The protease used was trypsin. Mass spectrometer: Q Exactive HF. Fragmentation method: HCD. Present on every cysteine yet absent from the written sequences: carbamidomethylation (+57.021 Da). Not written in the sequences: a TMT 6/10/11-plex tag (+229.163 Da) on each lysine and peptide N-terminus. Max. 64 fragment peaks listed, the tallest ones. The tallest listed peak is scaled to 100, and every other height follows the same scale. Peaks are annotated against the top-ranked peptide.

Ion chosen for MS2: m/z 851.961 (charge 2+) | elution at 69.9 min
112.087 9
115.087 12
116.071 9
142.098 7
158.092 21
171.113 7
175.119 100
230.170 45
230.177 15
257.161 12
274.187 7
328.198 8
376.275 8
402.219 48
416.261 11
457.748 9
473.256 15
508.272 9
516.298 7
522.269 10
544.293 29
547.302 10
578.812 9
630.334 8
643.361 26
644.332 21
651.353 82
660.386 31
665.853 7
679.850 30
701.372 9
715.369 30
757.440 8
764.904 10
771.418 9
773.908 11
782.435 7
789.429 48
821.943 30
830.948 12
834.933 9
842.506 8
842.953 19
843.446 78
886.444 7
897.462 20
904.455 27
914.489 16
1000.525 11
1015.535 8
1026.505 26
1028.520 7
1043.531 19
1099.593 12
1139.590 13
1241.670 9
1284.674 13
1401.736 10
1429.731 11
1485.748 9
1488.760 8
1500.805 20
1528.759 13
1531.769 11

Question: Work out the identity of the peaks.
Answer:
175.12  y1
651.35  y12++
843.45  p-NH3++
402.22  b2
789.43  y7
230.17  tag ion
660.39  y6
715.37  b12++
679.85  b11++
544.29  b4
904.46  y8
1026.51  b8-NH3
643.36  b5
644.33  b10++
158.09  y1-NH3
897.46  b7-NH3
842.95  p-H2O++
1043.53  b8
914.49  b7
473.26  b3
1284.67  y12-NH3
1139.59  b9-NH3
257.16  y2-NH3
416.26  y4
1429.73  b12
547.30  y5
1401.74  a12
522.27  b8++
764.90  b13++
112.09  Imm-R-NH3
457.75  b7++
578.81  b9++
771.42  y7-H2O
328.20  y3-NH3
1015.54  a8
782.44  b6-NH3
274.19  y2
886.44  y8-H2O
171.11  AV internal
516.30  a4

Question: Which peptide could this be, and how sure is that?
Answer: GDAAVRDELMAAVR
Reliability: near certain
Alternative assignments: -

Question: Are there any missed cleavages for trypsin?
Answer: n = 1; after R6.

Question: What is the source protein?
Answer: 26S proteasome non-ATPase regulatory subunit 6 (PSMD6, Q15008), residues 33 to 46.

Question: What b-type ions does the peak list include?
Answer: b2, b3, b4, b5, b7, b8, b9, b10, b11, b12 and b13.